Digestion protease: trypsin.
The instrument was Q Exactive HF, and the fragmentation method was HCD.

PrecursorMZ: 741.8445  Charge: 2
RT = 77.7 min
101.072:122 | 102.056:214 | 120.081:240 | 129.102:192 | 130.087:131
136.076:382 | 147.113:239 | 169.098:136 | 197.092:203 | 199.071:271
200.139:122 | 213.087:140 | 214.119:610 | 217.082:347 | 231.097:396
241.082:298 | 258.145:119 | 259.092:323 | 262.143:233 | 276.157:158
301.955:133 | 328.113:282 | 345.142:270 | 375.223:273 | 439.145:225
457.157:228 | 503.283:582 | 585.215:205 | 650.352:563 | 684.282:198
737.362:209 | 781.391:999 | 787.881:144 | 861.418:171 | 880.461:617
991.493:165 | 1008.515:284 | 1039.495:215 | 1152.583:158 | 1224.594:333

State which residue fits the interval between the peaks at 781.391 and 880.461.
Difference 99.070, in line with valine (V) (residue mass 99.068).

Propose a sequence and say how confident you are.
EESEQVMFGALDK
Reliability: secure, 99%

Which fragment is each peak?
y1 (147.11), y2 (262.14), y3 (375.22), y5 (503.28), y6 (650.35), y7 (781.39), y8 (880.46), y9 (1008.52), y11 (1224.59), b2 (259.09), y1-18 (129.10), y1-17 (130.09), y9-17 (991.49), b2-18 (241.08), b3-18 (328.11), b4-18 (457.16), b5-18 (585.22), b6-18 (684.28), a1 (102.06), a2 (231.10), int ES-18 (199.07), int ES (217.08), int SEQ (345.14), immonium Q (101.07), immonium F (120.08)

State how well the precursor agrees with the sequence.
The error is +2.5 ppm relative to the theoretical m/z of 741.8427.

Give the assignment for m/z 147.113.
Identity of m/z 147.113: y1 - the last residue (K), charge 1+.